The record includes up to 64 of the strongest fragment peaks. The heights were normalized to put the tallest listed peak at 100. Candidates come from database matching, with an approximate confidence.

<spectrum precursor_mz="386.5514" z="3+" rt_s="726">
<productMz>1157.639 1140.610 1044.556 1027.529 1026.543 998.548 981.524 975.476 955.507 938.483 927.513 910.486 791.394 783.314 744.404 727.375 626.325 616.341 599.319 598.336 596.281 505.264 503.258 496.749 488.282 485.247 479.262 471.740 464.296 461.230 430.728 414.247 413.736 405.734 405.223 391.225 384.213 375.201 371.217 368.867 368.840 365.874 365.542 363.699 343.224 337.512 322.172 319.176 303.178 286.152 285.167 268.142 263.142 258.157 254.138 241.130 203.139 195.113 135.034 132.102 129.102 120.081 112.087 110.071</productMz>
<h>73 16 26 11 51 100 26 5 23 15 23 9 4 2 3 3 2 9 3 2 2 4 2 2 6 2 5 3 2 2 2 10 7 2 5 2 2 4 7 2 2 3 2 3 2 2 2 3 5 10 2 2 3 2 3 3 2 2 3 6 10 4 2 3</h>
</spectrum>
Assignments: 132.102 [y1]; 203.139 [y2]; 488.282 [y4]; 616.341 [y5]; 744.404 [y6]; 286.152 [b2]; 414.247 [b3]; 413.736 [b6^2+]; 955.507 [b7]; 1026.543 [b8]; 598.336 [y5-H2O]; 599.319 [y5-NH3]; 727.375 [y6-NH3]; 363.699 [y6-H2O^2+]; 268.142 [b2-H2O]; 263.142 [b4-NH3^2+]; 405.223 [b6-NH3^2+]; 938.483 [b7-NH3]; 505.264 [b8-NH3^2+]; 258.157 [a2]; 927.513 [a7]; 998.548 [a8]; 1157.639 [prec]; 485.247 [internal QREA]; 112.087 [Imm-R-NH3]
Rank 1: REKQQREAL (0.99)
PTMs: none; Intensity explained: 66%; From protein: Kinesin-like protein KIF16B (KIF16B, Q96L93); Position in protein: 997-1005; Species: Homo sapiens; Precursor neutral mass: 1156.632 Da

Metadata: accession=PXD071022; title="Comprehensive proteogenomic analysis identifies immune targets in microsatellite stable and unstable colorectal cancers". Taxon: Homo sapiens. No digest: the peptides were measured without adding a protease. Spectrometer: Orbitrap Ascend.